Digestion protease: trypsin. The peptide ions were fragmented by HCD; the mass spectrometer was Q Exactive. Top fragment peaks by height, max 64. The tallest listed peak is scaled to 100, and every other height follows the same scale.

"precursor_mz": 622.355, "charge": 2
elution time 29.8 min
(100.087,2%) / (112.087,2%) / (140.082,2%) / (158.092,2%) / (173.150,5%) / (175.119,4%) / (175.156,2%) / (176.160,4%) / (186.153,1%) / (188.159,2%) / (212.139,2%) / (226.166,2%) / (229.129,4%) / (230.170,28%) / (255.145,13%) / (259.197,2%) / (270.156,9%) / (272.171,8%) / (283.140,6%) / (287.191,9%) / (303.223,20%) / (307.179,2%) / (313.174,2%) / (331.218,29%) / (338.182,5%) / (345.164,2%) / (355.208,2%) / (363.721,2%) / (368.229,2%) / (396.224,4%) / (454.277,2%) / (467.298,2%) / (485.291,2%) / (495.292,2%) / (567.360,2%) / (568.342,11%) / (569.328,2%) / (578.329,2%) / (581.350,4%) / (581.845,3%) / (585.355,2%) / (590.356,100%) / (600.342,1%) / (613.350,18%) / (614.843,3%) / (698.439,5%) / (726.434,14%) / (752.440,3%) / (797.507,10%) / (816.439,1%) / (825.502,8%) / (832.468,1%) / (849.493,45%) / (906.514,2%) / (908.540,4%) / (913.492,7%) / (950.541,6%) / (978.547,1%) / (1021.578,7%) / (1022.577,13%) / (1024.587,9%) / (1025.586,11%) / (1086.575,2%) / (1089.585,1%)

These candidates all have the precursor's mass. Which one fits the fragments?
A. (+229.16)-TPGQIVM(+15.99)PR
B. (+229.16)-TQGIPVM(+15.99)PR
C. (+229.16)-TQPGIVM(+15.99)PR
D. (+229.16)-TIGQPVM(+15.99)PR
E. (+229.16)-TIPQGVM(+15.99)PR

Option A, (+229.16)-TPGQIVM(+15.99)PR. Matched b and y ions by option: 9 for A, 6 for B, 7 for C, 6 for D and 6 for E.

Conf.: 99%
Peak annotations:
| m/z | ion |
|---|---|
| 112.087 | imm R-NH3 |
| 158.092 | y1-NH3 |
| 175.119 | y1 |
| 230.170 | intact tag |
| 255.145 | y2-NH3 |
| 272.171 | y2 |
| 283.140 | int PGQ |
| 303.223 | a1 |
| 331.218 | b1 |
| 355.208 | y3-CH4SO |
| 396.224 | int PGQI |
| 454.277 | y4-CH4SO |
| 485.291 | b3 |
| 495.292 | int PGQIV |
| 567.360 | y5-CH4SO |
| 585.355 | a4 |
| 590.356 | parent-CH4SO++ |
| 613.350 | b4 |
| 698.439 | a5 |
| 726.434 | b5 |
| 752.440 | y7-CH4SO |
| 797.507 | a6 |
| 816.439 | y7 |
| 825.502 | b6 |
| 849.493 | y8-CH4SO |
| 908.540 | b7-CH4SO |
| 913.492 | y8 |